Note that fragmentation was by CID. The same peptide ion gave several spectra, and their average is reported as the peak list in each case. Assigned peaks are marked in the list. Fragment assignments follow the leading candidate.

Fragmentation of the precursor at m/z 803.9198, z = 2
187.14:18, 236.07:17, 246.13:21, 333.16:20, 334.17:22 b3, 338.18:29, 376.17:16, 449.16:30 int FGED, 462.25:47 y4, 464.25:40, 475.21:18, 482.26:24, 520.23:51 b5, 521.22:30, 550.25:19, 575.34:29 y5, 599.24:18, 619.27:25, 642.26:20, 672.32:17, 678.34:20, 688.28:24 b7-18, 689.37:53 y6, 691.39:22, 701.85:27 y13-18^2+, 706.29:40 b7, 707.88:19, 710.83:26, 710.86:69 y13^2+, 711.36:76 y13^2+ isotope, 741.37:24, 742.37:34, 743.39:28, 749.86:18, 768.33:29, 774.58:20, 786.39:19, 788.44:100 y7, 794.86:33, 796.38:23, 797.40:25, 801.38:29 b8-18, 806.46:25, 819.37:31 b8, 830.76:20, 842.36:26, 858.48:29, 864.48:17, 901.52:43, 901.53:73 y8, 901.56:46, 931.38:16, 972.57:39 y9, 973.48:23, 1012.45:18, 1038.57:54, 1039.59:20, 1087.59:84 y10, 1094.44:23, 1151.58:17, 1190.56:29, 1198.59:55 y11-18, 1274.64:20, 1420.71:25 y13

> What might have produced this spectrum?
SVFGEDALVNISVEK
ID confidence: confident
Not ruled out: -